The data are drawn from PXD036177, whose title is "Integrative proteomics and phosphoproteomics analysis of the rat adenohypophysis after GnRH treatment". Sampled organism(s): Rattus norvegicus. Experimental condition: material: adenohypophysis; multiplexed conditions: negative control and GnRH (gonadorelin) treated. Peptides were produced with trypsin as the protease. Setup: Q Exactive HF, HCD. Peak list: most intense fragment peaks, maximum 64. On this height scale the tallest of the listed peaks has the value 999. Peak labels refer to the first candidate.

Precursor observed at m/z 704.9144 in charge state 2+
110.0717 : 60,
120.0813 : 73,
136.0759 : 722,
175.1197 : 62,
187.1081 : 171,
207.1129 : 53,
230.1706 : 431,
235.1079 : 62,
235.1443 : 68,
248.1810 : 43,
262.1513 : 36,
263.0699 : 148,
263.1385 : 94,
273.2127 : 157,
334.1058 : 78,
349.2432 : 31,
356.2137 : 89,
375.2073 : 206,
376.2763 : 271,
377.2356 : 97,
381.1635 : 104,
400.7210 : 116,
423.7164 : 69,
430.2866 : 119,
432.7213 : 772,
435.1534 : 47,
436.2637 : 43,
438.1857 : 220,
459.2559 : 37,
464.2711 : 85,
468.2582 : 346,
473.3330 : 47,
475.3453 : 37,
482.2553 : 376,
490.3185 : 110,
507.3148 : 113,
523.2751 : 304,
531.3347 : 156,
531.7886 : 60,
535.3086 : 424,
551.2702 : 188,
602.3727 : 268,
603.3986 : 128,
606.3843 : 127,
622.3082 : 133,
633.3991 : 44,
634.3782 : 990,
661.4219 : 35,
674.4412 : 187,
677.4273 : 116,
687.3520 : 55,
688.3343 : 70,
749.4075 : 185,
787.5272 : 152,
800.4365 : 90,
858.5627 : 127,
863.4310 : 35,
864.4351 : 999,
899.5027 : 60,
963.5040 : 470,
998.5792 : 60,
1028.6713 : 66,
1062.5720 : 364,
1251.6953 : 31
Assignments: intact tag (230.17) | y1 (376.28) | b1 (381.16) | b2 (438.19) | y2 (490.32) | a3 (523.28) | b3 (551.27) | y3 (603.40) | b4 (622.31) | y4 (674.44) | y5 (787.53) | y6 (858.56) | y8 (1028.67)
Candidate peptides:
- [TMT6plex]-C[Trioxidation]GLALALNK[TMT6plex] (90%)
PTMs: a TMT 6/10/11-plex tag on the N-terminus, trioxidation on C1 and a TMT 6/10/11-plex tag on K9
Calculated monoisotopic mass: 1407.8161 Da
Mass error: -1.3 ppm
Matched intensity: 21%
Backbone bonds with an ion: 8 of 8
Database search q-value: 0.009
Order taken from the database: none